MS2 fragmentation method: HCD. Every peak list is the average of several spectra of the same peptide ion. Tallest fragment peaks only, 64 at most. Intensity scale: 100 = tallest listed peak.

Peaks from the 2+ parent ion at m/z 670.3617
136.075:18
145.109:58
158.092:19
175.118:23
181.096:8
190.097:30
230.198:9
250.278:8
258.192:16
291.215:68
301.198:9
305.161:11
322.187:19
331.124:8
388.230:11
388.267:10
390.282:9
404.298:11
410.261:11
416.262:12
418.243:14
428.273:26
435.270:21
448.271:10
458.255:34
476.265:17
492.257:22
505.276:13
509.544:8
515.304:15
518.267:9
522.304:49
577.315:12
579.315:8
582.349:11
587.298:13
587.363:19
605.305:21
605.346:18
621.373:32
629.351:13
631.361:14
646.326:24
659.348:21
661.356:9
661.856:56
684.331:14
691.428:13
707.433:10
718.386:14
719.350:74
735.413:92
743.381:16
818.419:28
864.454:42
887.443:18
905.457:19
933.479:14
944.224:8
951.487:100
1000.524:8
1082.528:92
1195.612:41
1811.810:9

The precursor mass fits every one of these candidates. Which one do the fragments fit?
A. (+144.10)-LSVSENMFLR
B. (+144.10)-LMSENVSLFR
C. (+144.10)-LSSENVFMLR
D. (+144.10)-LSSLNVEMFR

B, which is (+144.10)-LMSENVSLFR. Matched b and y ions stand at 5 for A, 15 for B, 3 for C and 4 for D.

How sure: high
Peak assignments:
145.109,tag ion
158.092,y1-NH3
175.118,y1
230.198,a1
258.192,b1
305.161,y2-NH3
322.187,y2
331.124,int. SEN
418.243,y3-NH3
435.270,y3
448.271,a3
458.255,b3-H2O
476.265,b3
505.276,y4-NH3
522.304,y4
577.315,a4
587.298,b4-H2O
605.305,b4
621.373,y5
661.356,precursor-H2O++
718.386,y6-NH3
719.350,b5
735.413,y6
818.419,b6
864.454,y7
887.443,b7-H2O
905.457,b7
933.479,y8-H2O
951.487,y8
1000.524,b8-H2O
1082.528,y9